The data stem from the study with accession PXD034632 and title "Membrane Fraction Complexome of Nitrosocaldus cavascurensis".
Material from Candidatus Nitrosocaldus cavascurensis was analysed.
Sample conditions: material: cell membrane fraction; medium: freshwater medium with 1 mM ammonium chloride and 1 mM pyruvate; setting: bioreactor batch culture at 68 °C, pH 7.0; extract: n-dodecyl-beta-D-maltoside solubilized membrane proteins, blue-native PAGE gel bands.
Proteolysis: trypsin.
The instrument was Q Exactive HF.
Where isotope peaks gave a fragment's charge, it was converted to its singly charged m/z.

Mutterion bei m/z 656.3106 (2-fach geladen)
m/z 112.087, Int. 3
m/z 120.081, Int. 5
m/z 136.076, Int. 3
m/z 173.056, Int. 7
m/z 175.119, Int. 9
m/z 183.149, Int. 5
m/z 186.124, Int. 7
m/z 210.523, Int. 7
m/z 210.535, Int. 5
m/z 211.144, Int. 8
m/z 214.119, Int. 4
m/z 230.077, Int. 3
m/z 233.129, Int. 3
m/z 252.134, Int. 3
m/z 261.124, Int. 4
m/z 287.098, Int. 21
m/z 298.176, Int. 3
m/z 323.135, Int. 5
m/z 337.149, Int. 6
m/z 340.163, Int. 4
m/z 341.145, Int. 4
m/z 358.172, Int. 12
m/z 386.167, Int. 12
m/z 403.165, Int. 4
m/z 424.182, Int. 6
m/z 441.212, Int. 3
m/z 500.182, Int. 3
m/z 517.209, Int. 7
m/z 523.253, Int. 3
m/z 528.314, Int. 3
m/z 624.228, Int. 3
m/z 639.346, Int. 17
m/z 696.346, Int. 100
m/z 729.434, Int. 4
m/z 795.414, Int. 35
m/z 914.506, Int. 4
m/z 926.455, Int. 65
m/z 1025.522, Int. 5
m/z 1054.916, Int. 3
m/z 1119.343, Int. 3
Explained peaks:
* 175.119 = y1
* 696.346 = y6
* 795.414 = y7
* 926.455 = y8
* 1025.522 = y9
* 173.056 = b2
* 287.098 = b3
* 386.167 = b4
* 517.209 = b5
* 340.163 = y6-NH3(2+)
* 500.182 = b5-NH3
* 358.172 = a4
* 186.124 = NV-CO internal
* 214.119 = NV internal
* 230.077 = DN internal
* 233.129 = PY-CO internal
* 261.124 = PY internal
* 112.087 = imm. R-NH3
* 120.081 = imm. F
* 136.076 = imm. Y
Candidates, best first: {"GDNVMVPYFGGR": 0.99}
Mods: none | Molecular formula: C58H86N16O17S | Calculated mass: 1310.6078 Da | Error: -0.8 ppm | Source protein: Cell division cycle protein 48 homolog AF_1297 (NCAV_1715, A0A2K5ATA1) | Taxon: Candidatus Nitrosocaldus | Measured neutral mass: 1310.607 Da